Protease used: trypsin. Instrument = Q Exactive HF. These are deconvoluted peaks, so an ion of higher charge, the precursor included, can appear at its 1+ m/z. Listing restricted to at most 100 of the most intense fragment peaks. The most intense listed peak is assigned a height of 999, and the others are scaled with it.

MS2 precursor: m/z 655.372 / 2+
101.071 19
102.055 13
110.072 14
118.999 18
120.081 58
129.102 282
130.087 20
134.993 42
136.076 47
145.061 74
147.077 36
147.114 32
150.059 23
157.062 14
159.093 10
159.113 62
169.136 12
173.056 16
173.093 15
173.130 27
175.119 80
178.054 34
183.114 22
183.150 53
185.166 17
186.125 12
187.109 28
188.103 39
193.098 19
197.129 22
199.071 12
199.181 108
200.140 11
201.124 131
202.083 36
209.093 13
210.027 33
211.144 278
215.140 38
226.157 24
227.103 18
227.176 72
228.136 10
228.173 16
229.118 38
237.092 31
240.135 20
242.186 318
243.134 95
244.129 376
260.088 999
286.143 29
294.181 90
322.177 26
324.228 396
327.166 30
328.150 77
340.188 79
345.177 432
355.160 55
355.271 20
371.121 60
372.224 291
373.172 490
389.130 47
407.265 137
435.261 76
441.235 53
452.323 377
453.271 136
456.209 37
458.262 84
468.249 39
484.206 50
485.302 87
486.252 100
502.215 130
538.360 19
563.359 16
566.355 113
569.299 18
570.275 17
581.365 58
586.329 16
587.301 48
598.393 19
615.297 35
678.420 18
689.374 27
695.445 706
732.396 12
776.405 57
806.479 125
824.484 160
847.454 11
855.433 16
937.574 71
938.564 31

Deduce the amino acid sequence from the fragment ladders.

The neutral mass of the precursor (m/z 655.372, 2+) is 1308.729 Da.

The y series goes from the C-terminus, and its starting value is water plus a proton (19.018):
y1 147.077: +128.059 = Q
y2 244.129: +97.052 = P
y3 372.224: +128.095 = K
y4 485.302: +113.078 = L/I
y5 598.393: +113.091 = L/I
y6 695.445: +97.052 = P
y7 824.484: +129.039 = E
y8 937.574: +113.090 = L/I
The last y ion falls 372.16 short of MH+, which corresponds to a gap consistent with W + W

b series from the N-terminal end, starting value H+ (1.007):
b2 145.061: +144.054 = a gap consistent with G + S
b3 260.088: +115.027 = D
b4 373.172: +113.084 = L/I
b5 486.252: +113.080 = L/I
b6 615.297: +129.045 = E

Partial sequence: [gap 144.054]DLLEPLLKPQ. Any L could be I.

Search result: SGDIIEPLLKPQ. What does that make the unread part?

- SG: calculated 144.053, observed 144.054
Calculated mass 1308.729 Da; observed 1308.729 Da.

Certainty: 99%
What each peak is: 260.088 -> b3; 695.445 -> y6; 373.172 -> b4; 345.177 -> a4; 324.228 -> internal-PLL; 452.323 -> internal-PLLK; 244.129 -> y2; 242.186 -> internal-LK; 372.224 -> y3; 211.144 -> internal-PL; 824.484 -> y7; 453.271 -> internal-IIEP; 201.124 -> internal-DI-CO; 806.479 -> y7-H2O; 199.181 -> internal-II-CO; 486.252 -> b5; 243.134 -> internal-IE; 485.302 -> y4; 458.262 -> a5; 340.188 -> internal-IEP; 145.061 -> b2; 227.176 -> internal-II; 937.574 -> y8; 581.365 -> y5-NH3; 355.160 -> b4-H2O; 183.150 -> internal-PL-CO; 587.301 -> a6; 468.249 -> b5-H2O; 229.118 -> internal-DI; 215.140 -> internal-IE-CO; 147.077 -> y1; 615.297 -> b6; 322.177 -> internal-IEP-H2O; 226.157 -> internal-KP; 355.271 -> internal-LLK; 598.393 -> y5; 101.071 -> immonium Q; 678.420 -> y6-NH3; 227.103 -> y2-NH3; 173.056 -> internal-GD; 102.055 -> immonium E